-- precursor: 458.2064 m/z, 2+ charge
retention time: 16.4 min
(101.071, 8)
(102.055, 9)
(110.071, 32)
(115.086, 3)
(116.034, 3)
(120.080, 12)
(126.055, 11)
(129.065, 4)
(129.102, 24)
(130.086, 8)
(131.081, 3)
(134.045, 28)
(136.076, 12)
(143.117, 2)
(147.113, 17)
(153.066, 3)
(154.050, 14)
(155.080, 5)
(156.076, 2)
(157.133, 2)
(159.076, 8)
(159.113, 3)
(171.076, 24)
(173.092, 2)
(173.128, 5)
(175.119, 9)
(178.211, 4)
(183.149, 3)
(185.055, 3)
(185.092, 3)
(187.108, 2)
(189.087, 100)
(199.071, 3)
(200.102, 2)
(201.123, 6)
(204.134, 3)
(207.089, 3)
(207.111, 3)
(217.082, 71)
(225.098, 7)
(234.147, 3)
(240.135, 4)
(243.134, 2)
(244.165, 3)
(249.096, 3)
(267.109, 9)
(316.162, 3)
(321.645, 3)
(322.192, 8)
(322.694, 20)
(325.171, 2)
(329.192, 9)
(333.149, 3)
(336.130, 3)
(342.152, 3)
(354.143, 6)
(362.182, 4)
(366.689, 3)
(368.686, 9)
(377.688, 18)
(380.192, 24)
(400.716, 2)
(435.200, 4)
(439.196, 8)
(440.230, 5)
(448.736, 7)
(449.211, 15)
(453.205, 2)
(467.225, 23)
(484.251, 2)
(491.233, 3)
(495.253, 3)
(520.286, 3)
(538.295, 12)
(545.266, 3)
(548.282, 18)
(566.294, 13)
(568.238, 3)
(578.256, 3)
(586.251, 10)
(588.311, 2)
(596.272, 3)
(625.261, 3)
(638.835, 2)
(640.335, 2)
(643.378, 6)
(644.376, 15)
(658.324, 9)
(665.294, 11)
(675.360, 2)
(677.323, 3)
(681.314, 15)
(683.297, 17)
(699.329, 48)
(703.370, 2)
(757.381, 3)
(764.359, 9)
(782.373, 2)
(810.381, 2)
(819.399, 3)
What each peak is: y1 134.045, y5 586.251, y6 699.329, b2 217.082, b5 596.272, b6 683.297, b6++ 342.152, b7 782.373, y1-H2O 116.034, y4-H2O 439.196, y5-H2O 568.238, y6-H2O 681.314, b2-H2O 199.071, b5-H2O 578.256, b6-H2O 665.294, b6-H2O++ 333.149, b7-H2O 764.359, a2 189.087, int SV-CO 159.113, int SV 187.108, int HS-H2O 207.089, int HS 225.098, int EL 243.134, int EH-H2O 249.096, int EH 267.109, int EHS-H2O 336.130, int EHS 354.143, int LEH-H2O 362.182, int LEH 380.192, int EHSV 453.205, int LEHS 467.225, immonium E 102.055, immonium H 110.071
ID: SELEHSVD
Estimated confidence: 0.99
Not ruled out: none found
PTMs: none | Chemical formula: C37H58N10O17 | Error: +0.1 ppm | Intensity explained: 52% | Bond coverage: 5 of 7 | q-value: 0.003 | Cleavage: one end was not made by the enzyme | Order not fixed by the main ion series: S1-E2, E4-H5

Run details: Recorded for this sample: run type: standard; material: synthetic tryptic peptide pool. How were the spectra acquired? On Orbitrap Fusion ETD, using HCD. These are synthetic peptides, not a digest.